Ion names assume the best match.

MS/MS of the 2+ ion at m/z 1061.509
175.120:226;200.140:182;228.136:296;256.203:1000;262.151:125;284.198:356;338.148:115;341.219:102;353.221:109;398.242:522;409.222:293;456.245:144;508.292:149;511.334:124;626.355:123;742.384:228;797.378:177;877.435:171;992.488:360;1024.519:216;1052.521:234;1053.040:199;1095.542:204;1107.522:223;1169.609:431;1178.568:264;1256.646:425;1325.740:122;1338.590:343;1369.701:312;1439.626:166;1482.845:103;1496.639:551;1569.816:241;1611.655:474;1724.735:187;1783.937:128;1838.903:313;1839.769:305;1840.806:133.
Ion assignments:
* 175.120 = y1
* 262.151 = y2
* 409.222 = y3
* 508.292 = y4
* 742.384 = y6
* 992.488 = y8
* 1107.522 = y9
* 1178.568 = y10
* 1338.590 = y11
* 1439.626 = y12
* 1496.639 = y13
* 1611.655 = y14
* 1724.735 = y15
* 284.198 = b2
* 398.242 = b3
* 511.334 = b4
* 626.355 = b5
* 256.203 = a2
* 200.140 = int LN-CO
* 228.136 = int LN
* 341.219 = int LNL
* 456.245 = int LNLD
Best hit: [Carbamidomethyl]-LLNLDGTC[Carbamidomethyl]ADSYSFVFSR
Assignment confidence: 0.70
Also possible: none

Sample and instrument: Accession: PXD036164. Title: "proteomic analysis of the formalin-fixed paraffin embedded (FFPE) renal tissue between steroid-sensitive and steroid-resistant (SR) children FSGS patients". The sample was obtained from Homo sapiens. Proteolysis: trypsin. MS/MS on Q Exactive HF, fragmentation by HCD.